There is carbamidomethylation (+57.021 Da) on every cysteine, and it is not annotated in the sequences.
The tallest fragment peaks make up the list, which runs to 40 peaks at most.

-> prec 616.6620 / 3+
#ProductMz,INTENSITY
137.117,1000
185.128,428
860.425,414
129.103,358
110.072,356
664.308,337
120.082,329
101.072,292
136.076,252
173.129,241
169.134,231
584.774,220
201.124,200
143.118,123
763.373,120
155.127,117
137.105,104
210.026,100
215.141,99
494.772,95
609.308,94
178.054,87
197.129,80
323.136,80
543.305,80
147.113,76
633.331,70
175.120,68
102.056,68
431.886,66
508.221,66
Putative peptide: K(+8)GSQTNLK(+8)DPVGVYCR(+10)
Conf.: high
Mods: a heavy SILAC label on K1, a heavy SILAC label on K8 and a heavy SILAC label on R16
Molecular formula: C59[13C]18H128N16[15N]8O25S
Calculated mass: 1846.9570 Da
Mass error: +3.9 ppm
Matched intensity: 33%
Cleavages seen: 5 of 15
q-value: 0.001
Peaks accounted for: 185.128 [y1 +R(+10)], 508.221 [y3 +YC], 664.308 [y5 +GV], 763.373 [y6 +V], 860.425 [y7 +P], 494.772 [b9^2], 543.305 [b10^2 +P], 101.072 [imm. Q], 136.076 [imm. Y]

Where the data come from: Recorded for this sample: organism: Homo sapiens; hepatitis C virus; strain: Huh7.5; material: cell lysate streptavidin pull-down; extract: biotinylated proteins, streptavidin enrichment, in-gel trypsin digest. The peptides come from proteins digested with trypsin. Which instrument and fragmentation? Q Exactive and HCD.